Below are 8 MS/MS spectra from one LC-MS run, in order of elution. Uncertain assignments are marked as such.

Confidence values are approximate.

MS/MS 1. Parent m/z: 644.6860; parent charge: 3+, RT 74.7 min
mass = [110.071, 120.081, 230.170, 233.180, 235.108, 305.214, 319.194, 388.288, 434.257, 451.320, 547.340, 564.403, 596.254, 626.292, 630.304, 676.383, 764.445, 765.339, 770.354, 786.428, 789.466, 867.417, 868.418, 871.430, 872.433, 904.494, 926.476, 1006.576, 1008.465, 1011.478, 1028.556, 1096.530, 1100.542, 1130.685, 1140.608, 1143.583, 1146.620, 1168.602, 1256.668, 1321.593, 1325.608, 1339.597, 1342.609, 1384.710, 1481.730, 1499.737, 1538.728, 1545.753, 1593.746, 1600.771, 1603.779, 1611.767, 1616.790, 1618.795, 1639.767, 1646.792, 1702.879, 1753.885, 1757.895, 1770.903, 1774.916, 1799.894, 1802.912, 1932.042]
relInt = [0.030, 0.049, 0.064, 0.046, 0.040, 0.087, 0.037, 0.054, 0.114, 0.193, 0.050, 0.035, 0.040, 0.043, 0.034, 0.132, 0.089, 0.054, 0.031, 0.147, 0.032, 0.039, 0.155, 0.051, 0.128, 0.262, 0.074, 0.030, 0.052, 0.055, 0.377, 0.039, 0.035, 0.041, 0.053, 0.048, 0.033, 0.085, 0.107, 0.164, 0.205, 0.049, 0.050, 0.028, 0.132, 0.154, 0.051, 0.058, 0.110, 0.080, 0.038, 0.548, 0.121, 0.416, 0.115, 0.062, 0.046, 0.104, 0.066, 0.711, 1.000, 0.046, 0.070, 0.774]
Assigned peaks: tag ion 305.214; b1 434.257; y1 451.320; b2 547.340; b3 676.383; y4 764.445; b4 789.466; b5 904.494; y6 1028.556; a7 1140.608; y7 1143.583; b7 1168.602; y8 1256.668; b10 1481.730; precursor 1932.042
What it could be:
1. [+304.2071]-EIEIDIEPTDK[+304.2071] and a sodium ion in place of a proton (+21.982 Da), position not fixed by the fragments (confidence 0.90)
Organism: Rattus norvegicus

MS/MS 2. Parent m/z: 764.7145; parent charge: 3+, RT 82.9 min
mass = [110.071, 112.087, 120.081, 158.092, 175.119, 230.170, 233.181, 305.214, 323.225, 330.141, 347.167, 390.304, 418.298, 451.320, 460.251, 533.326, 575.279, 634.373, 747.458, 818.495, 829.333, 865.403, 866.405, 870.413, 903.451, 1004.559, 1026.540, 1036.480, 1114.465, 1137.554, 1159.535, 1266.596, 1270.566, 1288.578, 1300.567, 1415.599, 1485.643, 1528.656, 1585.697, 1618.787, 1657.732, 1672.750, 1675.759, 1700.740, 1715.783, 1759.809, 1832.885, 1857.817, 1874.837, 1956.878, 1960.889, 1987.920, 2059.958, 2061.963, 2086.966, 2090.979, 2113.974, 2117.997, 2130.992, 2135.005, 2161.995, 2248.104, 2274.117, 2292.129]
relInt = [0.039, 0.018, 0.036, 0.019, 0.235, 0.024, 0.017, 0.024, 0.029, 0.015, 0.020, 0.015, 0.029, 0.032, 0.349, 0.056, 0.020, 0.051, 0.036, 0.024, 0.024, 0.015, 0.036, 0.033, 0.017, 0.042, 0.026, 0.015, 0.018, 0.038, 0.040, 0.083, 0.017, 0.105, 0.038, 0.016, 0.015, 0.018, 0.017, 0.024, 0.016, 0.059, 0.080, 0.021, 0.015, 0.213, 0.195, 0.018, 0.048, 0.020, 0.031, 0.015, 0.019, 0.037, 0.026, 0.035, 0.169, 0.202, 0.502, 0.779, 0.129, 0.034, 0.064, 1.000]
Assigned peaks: imm. R-NH3 112.087; imm. F 120.081; y1-NH3 158.092; y1 175.119; tag ion 305.214; y3-NH3 330.141; y3 347.167; a1 390.304; b1 418.298; y4 460.251; b2 533.326; y5 575.279; b3 634.373; b4 747.458; b5 818.495; y8 903.451; b7 1004.559; y10 1137.554; y11-H2O 1270.566; y11 1288.578; y14-NH3 1528.656; b12 1618.787; y16 1759.809; b14 1832.885; y17-NH3 1857.817; y17 1874.837; precursor 2292.129
What it could be:
1. [+304.2071]-IDTIAADESFTQVDIGDR with a sodium ion in place of a proton (+21.982 Da) (unlocalised) (confidence 0.90)
Organism: Rattus norvegicus

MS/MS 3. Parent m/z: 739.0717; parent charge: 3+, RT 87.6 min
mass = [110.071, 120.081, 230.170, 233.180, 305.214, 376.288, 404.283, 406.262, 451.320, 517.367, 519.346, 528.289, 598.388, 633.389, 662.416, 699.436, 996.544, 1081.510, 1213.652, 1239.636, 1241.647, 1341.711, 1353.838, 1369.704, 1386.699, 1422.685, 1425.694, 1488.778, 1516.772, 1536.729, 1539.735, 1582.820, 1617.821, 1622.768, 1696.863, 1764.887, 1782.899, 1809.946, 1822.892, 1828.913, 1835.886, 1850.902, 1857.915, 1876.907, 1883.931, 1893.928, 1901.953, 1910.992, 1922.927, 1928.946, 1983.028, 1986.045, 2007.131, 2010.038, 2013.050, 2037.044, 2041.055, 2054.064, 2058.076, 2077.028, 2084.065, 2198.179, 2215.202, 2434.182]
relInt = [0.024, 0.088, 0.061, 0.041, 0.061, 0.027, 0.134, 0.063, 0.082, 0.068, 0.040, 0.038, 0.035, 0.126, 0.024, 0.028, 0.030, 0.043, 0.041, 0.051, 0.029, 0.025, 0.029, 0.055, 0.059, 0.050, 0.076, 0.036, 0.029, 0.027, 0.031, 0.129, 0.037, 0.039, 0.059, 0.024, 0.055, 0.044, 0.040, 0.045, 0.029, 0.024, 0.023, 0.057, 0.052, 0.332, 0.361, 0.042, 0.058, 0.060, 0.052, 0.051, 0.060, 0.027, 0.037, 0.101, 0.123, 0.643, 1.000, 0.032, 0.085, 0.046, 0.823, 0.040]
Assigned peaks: imm. F 120.081; tag ion 305.214; b1 406.262; y1 451.320; b2 519.346; y2 598.388; b3 633.389; y3 699.436; a8 1213.652; y7 1239.636; b8 1241.647; a9 1341.711; b9 1369.704; y8 1386.699; a10 1488.778; b10 1516.772; y10 1582.820; b11 1617.821; y11 1696.863; b12 1764.887; y12 1809.946; precursor 2215.202
What it could be:
1. [+304.2071]-TLNPVFNEQFTFK[+304.2071] plus a sodium ion in place of a proton (+21.982 Da), site not determined (confidence 0.90)
Organism: Rattus norvegicus

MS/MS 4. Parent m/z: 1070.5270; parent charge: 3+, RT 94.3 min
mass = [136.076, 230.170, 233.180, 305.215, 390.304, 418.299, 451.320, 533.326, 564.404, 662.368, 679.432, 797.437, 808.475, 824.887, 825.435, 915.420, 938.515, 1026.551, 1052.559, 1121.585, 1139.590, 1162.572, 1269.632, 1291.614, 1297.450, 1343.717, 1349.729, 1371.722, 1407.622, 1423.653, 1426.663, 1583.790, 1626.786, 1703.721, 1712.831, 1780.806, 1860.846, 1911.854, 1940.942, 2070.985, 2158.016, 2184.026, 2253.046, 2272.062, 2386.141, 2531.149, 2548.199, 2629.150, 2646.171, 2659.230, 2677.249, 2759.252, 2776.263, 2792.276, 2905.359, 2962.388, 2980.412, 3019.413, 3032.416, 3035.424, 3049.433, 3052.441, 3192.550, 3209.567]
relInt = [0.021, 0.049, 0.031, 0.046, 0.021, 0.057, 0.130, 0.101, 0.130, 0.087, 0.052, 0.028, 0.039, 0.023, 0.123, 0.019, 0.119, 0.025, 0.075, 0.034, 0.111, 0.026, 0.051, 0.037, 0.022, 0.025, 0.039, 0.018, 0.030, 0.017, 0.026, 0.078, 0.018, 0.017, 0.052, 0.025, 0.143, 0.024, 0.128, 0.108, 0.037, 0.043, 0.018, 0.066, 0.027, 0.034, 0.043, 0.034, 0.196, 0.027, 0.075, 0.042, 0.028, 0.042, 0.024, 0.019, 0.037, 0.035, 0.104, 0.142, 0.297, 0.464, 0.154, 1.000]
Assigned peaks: imm. Y 136.076; tag ion 305.215; a1 390.304; b1 418.299; y1 451.320; b2 533.326; y2 564.404; b3 662.368; y3 679.432; a4 797.437; y4 808.475; y11(2+) 824.887; b4 825.435; b5 938.515; y6 1026.551; b6 1052.559; b7-H2O 1121.585; b7 1139.590; y8 1269.632; b9 1349.729; b12 1712.831; y13 1860.846; b14 1940.942; y15 2070.985; y16 2158.016; b16 2184.026; b17-H2O 2253.046; y17 2272.062; b19 2531.149; y19 2548.199; b20-NH3 2629.150; b20 2646.171; y20-H2O 2659.230; y20 2677.249; b21 2759.252; y21 2792.276; precursor 3209.567
What it could be:
1. [+304.2071]-LDEYLNSPLPDEIDENSMEDIK[+304.2071] with a sodium ion in place of a proton (+21.982 Da) (unlocalised) (confidence 0.90)
Organism: Rattus norvegicus

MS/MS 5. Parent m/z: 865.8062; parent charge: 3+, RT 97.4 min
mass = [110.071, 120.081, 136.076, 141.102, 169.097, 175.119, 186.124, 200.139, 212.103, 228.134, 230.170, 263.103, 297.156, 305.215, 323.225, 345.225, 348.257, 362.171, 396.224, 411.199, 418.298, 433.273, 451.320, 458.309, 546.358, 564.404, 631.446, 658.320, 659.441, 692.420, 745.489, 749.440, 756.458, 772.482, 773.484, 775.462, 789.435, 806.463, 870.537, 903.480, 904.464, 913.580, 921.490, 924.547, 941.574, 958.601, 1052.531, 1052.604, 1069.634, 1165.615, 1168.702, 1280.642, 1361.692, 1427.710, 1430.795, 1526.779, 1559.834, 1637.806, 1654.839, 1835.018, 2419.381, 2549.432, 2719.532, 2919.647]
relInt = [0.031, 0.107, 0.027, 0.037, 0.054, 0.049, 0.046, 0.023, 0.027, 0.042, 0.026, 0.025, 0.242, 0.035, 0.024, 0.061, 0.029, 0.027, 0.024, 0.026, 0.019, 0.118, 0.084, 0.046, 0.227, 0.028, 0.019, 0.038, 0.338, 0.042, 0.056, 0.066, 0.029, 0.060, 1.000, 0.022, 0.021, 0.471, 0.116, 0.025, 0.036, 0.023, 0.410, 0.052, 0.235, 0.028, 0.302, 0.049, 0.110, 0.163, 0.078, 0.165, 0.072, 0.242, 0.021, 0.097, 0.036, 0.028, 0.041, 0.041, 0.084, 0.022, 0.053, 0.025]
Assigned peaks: imm. H 110.071; imm. F 120.081; int PA-CO 141.102; int PA 169.097; y1 175.119; int LN-CO 200.139; int NP 212.103; int LN 228.134; int FD 263.103; int PAQ 297.156; tag ion 305.215; y3 345.225; int VFD 362.171; int LNPA 396.224; int NPAQ 411.199; b1 433.273; y4 458.309; b2 546.358; a3 631.446; int PAQVFD 658.320; b3 659.441; y6 692.420; a4 745.489; y7 749.440; b4-NH3 756.458; b4 773.484; y8-NH3 789.435; y8 806.463; b5 870.537; y9-NH3 904.464; a6 913.580; y9 921.490; b6-NH3 924.547; b6 941.574; y10 1052.531; b7-NH3 1052.604; b7 1069.634; y11 1165.615; b8 1168.702; y12 1280.642; y13 1427.710; b10 1430.795; y14 1526.779; y15-NH3 1637.806; y15 1654.839
What it could be:
1. [+304.2071]-QLLNPAQVFDLMN[+0.9840]GGPHLGLR (confidence 0.99)
Calculated mass: 2594.3964 Da; Intensity explained: 88%; Residues the ladder does not order: P16-H17, G19-L20

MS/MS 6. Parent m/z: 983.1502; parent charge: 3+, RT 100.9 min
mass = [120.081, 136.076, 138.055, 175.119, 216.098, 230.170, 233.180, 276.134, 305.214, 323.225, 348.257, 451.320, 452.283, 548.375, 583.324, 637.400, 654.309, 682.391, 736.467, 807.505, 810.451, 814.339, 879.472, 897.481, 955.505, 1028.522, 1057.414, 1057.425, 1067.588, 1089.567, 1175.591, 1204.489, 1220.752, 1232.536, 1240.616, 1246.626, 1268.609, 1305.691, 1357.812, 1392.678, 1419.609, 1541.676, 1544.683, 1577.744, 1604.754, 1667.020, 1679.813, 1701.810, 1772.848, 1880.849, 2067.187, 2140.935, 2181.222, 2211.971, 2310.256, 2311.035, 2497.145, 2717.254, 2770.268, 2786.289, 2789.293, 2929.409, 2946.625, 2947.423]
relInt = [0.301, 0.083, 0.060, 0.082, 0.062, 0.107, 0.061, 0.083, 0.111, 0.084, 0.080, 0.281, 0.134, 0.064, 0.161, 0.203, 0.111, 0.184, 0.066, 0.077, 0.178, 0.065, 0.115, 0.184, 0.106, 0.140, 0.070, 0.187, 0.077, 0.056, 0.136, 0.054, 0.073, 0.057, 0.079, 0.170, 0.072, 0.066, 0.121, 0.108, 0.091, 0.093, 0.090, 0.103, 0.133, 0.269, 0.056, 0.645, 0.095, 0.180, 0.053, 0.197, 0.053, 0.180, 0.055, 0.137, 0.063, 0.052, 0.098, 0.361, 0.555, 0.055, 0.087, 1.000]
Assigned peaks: imm. F 120.081; int QS 216.098; tag ion 305.214; y1 451.320; b1 452.283; b2 583.324; y2 637.400; b3 682.391; y3 736.467; y4 807.505; b4 810.451; b5-H2O 879.472; b5 897.481; b6 1028.522; y6 1067.588; b7 1175.591; b8 1246.626; y9 1392.678; y11 1604.754; y12 1701.810; y13 1772.848; b14 1880.849; b16 2140.935; b17 2211.971; b18 2311.035; precursor 2947.423
What it could be:
1. [+304.2071]-FMVQSMFAPPDTSDMEAVWK[+304.2071] with a sodium ion in place of a proton (+21.982 Da) (unlocalised) (confidence 0.90)
Organism: Rattus norvegicus

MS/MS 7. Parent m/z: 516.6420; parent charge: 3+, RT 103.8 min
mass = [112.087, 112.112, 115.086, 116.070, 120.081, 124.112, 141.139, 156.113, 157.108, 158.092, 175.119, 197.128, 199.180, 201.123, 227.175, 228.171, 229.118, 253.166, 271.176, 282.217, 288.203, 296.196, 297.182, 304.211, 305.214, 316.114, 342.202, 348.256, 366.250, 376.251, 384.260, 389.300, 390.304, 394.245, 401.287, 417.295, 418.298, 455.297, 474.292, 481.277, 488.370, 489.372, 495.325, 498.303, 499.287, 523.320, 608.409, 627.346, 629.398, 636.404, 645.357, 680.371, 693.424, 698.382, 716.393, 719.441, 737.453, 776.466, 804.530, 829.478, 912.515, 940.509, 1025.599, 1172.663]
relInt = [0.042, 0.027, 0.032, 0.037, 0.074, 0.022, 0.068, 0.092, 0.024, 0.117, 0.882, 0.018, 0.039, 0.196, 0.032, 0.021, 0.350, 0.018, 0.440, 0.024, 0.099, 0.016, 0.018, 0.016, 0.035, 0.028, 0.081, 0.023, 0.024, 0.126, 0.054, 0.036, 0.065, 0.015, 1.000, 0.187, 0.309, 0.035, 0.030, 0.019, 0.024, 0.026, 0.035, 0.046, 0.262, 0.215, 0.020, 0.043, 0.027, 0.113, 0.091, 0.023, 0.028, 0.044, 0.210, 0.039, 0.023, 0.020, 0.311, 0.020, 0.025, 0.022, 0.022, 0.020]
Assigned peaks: imm. R-NH3 112.087; imm. F 120.081; y1-H2O 157.108; y1-NH3 158.092; y1 175.119; int LT[-18.0106] 197.128; int IL-CO 199.180; int DI-CO 201.123; int IL 227.175; int DI 229.118; y2-NH3 271.176; y2 288.203; tag ion 305.214; int AED 316.114; int DIL 342.202; a1 348.256; b1 376.251; y3-NH3 384.260; y3 401.287; a2 495.325; y4-H2O 498.303; y4-NH3 499.287; b2 523.320; a3 608.409; y5-H2O 627.346; b3 636.404; y5 645.357; y6-H2O 698.382; y6 716.393; b4 719.441; y7 829.478; y8 912.515; y9 1025.599; y10 1172.663
What it could be:
1. [+304.2071]-AFLT[-18.0106]LAEDILR (confidence 0.70)
2. [+304.2071]-AFLTLAED[-18.0106]ILR (confidence 0.15)
3. something else (confidence 0.15)
Localization is not certain.

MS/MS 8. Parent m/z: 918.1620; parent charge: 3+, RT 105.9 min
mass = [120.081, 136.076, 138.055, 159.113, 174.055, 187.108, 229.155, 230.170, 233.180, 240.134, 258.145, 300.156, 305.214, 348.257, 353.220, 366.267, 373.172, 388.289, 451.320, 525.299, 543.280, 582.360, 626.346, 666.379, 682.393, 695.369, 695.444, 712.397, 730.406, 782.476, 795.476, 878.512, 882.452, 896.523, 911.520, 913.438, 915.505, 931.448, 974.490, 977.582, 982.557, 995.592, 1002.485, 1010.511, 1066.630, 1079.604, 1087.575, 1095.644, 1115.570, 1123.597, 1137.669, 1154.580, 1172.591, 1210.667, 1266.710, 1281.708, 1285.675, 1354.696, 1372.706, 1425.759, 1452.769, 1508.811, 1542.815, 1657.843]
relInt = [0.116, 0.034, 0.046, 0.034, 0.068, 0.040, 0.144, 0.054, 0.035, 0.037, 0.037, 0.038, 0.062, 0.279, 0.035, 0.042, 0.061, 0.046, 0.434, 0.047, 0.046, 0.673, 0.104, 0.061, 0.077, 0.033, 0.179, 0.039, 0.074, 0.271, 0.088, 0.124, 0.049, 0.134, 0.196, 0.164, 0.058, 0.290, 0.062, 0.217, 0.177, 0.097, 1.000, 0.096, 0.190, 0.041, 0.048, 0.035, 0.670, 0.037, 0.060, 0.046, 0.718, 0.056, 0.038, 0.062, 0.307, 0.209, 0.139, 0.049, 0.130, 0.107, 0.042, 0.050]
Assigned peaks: imm. Y 136.076; int SV-CO 159.113; int SV 187.108; int GLS-H2O 240.134; int GLS 258.145; int ADL 300.156; tag ion 305.214; int SVAD 373.172; y1 451.320; b2 525.299; y2 582.360; b3 626.346; b4-H2O 695.369; y3 695.444; y4 782.476; y5 911.520; b5-H2O 913.438; b5 931.448; a6 974.490; y6 982.557; b6 1002.485; a7 1087.575; y7 1095.644; b7 1115.570; b8-H2O 1154.580; b8 1172.591; y8 1210.667; y9 1281.708; b9 1285.675; b10-H2O 1354.696; b10 1372.706; b12 1542.815; b13 1657.843
What it could be:
1. [+304.2071]-GYTSW[+31.9898]AIGLSVADLAESIMK[+304.2071] (confidence 0.90)
Calculated mass: 2751.4650 Da; Intensity explained: 70%; Residues the ladder does not order: G1-Y2, S4-W5

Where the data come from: The sample originates from Rattus norvegicus. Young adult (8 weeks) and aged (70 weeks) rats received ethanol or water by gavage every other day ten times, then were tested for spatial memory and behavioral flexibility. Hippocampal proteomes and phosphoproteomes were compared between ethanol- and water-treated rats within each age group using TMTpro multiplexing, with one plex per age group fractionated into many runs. Sample conditions: material: hippocampus; time: aged (70 weeks old at start); tmt mix: ethanol gavage and water gavage rats; fraction: 14. Peptides were produced with trypsin as the protease. Analysis was carried out on Q Exactive HF.